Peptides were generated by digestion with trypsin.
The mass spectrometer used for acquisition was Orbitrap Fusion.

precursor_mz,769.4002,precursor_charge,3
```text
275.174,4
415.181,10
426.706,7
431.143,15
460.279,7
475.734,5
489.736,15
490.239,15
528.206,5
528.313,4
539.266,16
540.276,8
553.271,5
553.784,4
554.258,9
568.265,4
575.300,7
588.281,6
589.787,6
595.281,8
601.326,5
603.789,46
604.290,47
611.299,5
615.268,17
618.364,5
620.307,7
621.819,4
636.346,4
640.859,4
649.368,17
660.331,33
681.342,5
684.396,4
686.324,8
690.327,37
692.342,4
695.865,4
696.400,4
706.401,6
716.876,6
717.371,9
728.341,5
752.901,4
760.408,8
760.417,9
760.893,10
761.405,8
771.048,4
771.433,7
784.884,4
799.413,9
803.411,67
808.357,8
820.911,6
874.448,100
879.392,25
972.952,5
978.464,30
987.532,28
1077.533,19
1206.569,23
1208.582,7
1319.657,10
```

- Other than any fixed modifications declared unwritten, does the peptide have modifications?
  Nope.

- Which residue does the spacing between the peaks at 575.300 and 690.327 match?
  A residue mass of 115.027, that of aspartate (D), matches the observed gap of 115.027.

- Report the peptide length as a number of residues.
  Number of residues: 21.

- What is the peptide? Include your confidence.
  DENQLHAAVVELIALDDAEIK
Confidence: 0.99

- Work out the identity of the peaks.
    415.18 int. ALDD
  460.28 y4
  489.74 b9²⁺
  490.24 b9²⁺ isotope
  539.27 b10²⁺
  575.30 y5
  595.28 b11-NH3²⁺
  603.79 b11²⁺
  604.29 b11²⁺ isotope
  660.33 b12²⁺
  690.33 y6
  716.88 b13²⁺
  717.37 b13²⁺ isotope
  803.41 y7
  808.36 b7
  874.45 y8
  879.39 b8
  978.46 b9
  987.53 y9
  1077.53 b10
  1206.57 b11
  1319.66 b12

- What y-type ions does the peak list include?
  y4, y5, y6, y7, y8 and y9.